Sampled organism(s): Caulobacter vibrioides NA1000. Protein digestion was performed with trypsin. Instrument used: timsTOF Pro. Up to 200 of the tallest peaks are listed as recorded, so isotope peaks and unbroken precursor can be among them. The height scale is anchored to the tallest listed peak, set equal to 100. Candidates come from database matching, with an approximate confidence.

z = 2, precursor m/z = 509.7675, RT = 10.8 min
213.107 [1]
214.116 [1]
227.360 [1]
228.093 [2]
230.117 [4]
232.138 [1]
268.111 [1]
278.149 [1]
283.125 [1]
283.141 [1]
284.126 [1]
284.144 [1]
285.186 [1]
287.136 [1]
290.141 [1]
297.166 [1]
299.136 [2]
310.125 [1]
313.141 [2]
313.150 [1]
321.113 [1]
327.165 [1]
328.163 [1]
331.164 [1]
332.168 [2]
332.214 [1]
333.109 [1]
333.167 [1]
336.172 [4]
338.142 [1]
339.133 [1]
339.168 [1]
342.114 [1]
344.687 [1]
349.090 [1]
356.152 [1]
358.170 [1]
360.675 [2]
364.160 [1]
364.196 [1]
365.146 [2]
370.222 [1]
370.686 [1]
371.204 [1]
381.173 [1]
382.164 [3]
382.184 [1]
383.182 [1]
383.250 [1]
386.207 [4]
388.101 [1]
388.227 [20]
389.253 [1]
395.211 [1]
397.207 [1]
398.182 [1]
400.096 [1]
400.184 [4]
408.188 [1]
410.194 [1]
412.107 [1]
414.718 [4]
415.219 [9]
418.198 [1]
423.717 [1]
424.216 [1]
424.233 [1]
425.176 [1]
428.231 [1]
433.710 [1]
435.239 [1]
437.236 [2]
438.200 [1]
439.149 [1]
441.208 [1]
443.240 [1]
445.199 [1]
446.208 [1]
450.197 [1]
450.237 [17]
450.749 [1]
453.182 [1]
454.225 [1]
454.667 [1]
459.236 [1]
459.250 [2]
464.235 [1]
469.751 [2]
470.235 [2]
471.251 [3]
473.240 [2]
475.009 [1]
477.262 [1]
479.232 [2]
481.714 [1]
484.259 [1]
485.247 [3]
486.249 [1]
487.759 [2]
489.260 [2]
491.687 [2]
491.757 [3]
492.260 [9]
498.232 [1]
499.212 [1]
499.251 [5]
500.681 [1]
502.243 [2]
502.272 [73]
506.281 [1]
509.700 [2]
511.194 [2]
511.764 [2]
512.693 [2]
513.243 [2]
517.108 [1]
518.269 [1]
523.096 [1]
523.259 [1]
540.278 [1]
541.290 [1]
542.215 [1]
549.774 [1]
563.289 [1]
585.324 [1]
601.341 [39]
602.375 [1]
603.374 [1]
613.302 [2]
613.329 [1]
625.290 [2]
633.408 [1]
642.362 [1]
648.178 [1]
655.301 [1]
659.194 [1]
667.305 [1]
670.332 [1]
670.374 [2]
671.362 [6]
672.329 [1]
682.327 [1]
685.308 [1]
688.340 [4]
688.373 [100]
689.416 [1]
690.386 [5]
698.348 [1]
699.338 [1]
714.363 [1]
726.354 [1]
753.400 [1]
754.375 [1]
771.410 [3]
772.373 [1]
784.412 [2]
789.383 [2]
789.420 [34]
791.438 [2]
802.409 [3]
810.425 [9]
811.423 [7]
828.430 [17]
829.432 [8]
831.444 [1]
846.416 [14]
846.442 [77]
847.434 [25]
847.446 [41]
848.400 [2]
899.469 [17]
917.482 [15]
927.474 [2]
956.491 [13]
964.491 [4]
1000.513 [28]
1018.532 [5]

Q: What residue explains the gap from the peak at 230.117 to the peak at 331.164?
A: A residue mass of 101.048, that of threonine (T), matches the observed gap of 101.047.

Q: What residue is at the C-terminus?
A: Arginine, R.

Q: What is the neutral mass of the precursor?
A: 1017.520 Da, i.e. (m/z − 1.00728) × 2.

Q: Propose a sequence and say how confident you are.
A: TAGTSVNGGVR (0.99)

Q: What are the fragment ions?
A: 388.227 y4 | 502.272 y5 | 601.341 y6 | 688.373 y7 | 344.687 y7^2 | 789.420 y8 | 395.211 y8^2 | 846.442 y9 | 423.717 y9^2 | 917.482 y10 | 459.250 y10^2 | 230.117 b3 | 331.164 b4 | 418.198 b5 | 688.340 b8 | 370.222 y4-H2O | 371.204 y4-NH3 | 485.247 y5-NH3 | 670.374 y7-H2O | 336.172 y7-NH3^2 | 771.410 y8-H2O | 386.207 y8-H2O^2 | 828.430 y9-H2O | 414.718 y9-H2O^2 | 415.219 y9-NH3^2 | 899.469 y10-H2O | 450.237 y10-H2O^2 | 313.150 b4-H2O | 400.184 b5-H2O | 499.251 b6-H2O | 613.302 b7-H2O | 1018.532 prec | 328.163 internal VNGG | 358.170 internal SVNG | 486.249 y5-NH3 iso1 | 829.432 y9-H2O iso1 | 847.446 y9 iso1

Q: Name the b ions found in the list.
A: b3, b4, b5 and b8.

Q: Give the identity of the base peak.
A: The identity of the m/z 688.373 peak is y7: the last 7 residues (SVNGGVR), charge 1+.

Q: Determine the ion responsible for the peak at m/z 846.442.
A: The ion observed at m/z 846.442 is y9. It represents the last 9 residues (GTSVNGGVR), charge 1+.

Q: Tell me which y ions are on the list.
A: y4, y5, y6, y7, y8, y9 and y10.